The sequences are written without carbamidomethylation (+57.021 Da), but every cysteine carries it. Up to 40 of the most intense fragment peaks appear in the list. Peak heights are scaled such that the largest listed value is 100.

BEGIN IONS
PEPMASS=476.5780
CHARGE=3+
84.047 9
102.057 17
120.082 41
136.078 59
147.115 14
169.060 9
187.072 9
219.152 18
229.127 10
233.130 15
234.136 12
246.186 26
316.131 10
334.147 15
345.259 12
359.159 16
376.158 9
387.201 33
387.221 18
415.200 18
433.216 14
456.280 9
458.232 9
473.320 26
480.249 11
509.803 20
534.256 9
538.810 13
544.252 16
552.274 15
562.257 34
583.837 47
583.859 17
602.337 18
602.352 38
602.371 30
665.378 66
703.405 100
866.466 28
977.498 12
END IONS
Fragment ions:
84.047,imm. E-H2O
102.057,a1
120.082,imm. F
136.078,imm. Y
147.115,y1
169.060,b2-H2O
187.072,b2
246.186,y2
316.131,b3-H2O
334.147,b3
345.259,y3
359.159,internal TEQ
415.200,b4-H2O
433.216,b4
456.280,y4-NH3
458.232,internal TEQV
473.320,y4
544.252,b5-H2O
562.257,b5
602.352,y5
703.405,y6
866.466,y7
977.498,y8-H2O
Proposed peptide: EGFVEYTEQVVK - high, 99%
Modified residues: none
Molecular formula: C65H98N14O22
Precursor error: +9.9 ppm
Matched intensity: 60%
Observed mass: 1426.712 Da
Order not fixed by the main ion series: E1-G2

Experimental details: Material from Homo sapiens was analysed. Protease for the digest: trypsin. Spectra from TripleTOF 5600.